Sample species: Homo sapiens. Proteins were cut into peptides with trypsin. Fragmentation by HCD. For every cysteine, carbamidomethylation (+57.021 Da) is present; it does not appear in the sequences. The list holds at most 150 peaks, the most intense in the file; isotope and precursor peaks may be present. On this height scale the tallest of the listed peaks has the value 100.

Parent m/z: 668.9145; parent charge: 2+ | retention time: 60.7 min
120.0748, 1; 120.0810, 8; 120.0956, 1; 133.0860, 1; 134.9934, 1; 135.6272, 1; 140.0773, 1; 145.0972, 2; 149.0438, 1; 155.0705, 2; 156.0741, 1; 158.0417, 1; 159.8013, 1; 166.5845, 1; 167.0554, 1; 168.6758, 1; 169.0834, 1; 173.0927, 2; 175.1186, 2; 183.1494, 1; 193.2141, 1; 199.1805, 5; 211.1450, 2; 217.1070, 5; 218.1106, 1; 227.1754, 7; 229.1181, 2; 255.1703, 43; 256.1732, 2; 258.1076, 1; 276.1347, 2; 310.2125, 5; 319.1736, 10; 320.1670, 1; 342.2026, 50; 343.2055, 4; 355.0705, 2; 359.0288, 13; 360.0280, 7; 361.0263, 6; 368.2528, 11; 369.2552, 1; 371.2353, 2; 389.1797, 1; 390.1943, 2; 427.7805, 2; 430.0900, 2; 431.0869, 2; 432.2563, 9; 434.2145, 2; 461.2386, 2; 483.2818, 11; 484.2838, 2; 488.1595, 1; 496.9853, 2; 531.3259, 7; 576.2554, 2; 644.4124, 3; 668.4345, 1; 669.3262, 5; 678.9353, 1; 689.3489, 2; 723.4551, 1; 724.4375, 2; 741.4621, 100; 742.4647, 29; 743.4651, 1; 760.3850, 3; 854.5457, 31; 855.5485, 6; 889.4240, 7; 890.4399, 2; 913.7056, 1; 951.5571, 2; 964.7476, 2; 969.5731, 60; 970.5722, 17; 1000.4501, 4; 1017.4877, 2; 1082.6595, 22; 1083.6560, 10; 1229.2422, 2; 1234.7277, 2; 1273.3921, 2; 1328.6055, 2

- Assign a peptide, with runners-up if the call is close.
  1. [Acetyl]-VILDLPLVIGSR | 0.99

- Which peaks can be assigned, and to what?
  {"175.1186": "y1", "183.1494": "int(LP-CO)", "211.1450": "int(LP)", "227.1754": "a2", "229.1181": "int(LD)", "255.1703": "b2", "256.1732": "b2 13C", "310.2125": "int(PLV)", "319.1736": "y3", "342.2026": "int(ILD)", "343.2055": "int(ILD) 13C", "368.2528": "b3", "369.2552": "b3 13C", "371.2353": "y7²⁺", "427.7805": "y8²⁺", "432.2563": "y4", "483.2818": "b4", "484.2838": "b4 13C", "531.3259": "y5", "644.4124": "y6", "723.4551": "y7-H2O", "724.4375": "y7-NH3", "741.4621": "y7", "742.4647": "y7 13C", "743.4651": "y7 13C2", "854.5457": "y8", "855.5485": "y8 13C", "951.5571": "y9-H2O", "969.5731": "y9", "970.5722": "y9 13C", "1082.6595": "y10", "1083.6560": "y10 13C"}

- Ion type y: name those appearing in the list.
  y1, y3, y4, y5, y6, y7, y8, y9 and y10.

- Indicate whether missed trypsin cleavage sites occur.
  No, none.

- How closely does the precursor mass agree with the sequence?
  Calculated m/z: 668.9136; error: +1.4 ppm.